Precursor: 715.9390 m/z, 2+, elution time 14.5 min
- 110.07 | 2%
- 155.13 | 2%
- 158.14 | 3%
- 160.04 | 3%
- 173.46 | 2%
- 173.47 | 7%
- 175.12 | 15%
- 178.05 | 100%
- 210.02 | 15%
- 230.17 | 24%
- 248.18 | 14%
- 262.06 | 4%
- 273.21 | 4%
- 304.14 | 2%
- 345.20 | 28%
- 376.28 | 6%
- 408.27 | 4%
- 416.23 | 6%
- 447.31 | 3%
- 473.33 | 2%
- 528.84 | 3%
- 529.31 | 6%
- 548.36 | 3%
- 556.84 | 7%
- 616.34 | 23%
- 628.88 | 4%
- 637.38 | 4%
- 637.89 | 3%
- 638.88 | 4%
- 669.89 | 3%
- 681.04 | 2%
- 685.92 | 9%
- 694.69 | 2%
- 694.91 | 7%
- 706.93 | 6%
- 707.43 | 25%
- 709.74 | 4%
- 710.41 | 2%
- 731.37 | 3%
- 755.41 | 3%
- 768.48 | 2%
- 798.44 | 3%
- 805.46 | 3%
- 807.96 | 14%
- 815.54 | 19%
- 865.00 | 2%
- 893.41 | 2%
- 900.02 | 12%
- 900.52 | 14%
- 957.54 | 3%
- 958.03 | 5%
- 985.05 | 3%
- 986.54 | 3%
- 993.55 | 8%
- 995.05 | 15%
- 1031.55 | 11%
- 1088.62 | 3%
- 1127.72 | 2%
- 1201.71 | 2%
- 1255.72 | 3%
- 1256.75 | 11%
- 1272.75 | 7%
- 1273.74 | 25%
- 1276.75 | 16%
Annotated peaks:
175.12 y1
616.34 y5
731.37 y6
1088.62 y7
815.54 b3
528.84 b5++
1127.72 b6
1256.75 b7
628.88 b7++
706.93 parent-H2O++
707.43 parent-NH3++
230.17 intact tag
Rank 1: [+229.1629]-LK[+229.1629]DLQAER
Conf.: 98%
Mods: a TMT 6/10/11-plex tag on the N-terminus and a TMT 6/10/11-plex tag on K2
Formula: C57[13C]8H113N15[15N]2O18
Calculated mass: 1429.8659 Da
Error: -1.7 ppm
Backbone bonds with an ion: 6 of 7
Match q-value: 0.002
Observed mass: 1429.863 Da
Stretches of unproven order: L4-Q5

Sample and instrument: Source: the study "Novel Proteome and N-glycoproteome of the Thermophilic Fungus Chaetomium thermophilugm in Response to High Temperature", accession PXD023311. The sample was prepared from Thermochaetoides thermophila. Recorded for this sample: strain: CGMCC 3.17990; material: mycelium; medium: CCM medium; time: 3 days growth; temperature: 30, 50 and 55 °C mixed in one TMT set; fraction: 8. Protease for the digest: trypsin. Mass spectrometer: Q Exactive Plus. Fragmentation method: HCD.